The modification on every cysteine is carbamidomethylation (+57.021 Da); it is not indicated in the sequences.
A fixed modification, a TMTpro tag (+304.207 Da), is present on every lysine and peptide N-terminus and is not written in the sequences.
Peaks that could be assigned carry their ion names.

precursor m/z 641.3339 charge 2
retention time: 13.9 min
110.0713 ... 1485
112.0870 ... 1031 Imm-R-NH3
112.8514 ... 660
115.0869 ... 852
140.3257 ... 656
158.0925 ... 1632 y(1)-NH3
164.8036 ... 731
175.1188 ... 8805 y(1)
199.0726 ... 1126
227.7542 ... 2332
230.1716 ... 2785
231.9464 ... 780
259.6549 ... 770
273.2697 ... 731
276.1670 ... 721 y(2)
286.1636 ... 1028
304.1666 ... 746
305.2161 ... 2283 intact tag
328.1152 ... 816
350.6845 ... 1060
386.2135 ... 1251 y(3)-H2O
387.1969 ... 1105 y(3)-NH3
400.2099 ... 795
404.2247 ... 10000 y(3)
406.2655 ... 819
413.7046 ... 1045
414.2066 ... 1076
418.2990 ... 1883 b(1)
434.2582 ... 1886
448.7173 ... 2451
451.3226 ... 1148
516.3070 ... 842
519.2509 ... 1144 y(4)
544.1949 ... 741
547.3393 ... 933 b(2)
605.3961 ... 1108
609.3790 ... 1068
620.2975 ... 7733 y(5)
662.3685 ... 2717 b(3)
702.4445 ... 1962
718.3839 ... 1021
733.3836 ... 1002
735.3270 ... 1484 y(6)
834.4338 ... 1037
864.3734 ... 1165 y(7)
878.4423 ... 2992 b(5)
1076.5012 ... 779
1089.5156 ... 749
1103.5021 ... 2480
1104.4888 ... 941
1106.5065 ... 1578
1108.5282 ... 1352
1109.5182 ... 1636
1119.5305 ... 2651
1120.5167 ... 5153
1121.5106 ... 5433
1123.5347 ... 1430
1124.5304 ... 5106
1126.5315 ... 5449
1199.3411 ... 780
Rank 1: LEDTDQTR
Probability: 99%
Alternatives: none found
Mods: only the fixed ones | Monoisotopic mass: 1280.6533 Da | Error: -0.0 ppm | Intensity explained: 40% | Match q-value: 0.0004 | Protein: Nondiscriminating glutamyl-tRNA synthetase EARS2, mitochondrial (EARS2, Q5JPH6) | Residues: 75-82 | Measured neutral mass: 1280.653 Da

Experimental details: Sampled organism(s): Homo sapiens. Proteins were subjected to digestion with trypsin. Precursors were fragmented using HCD.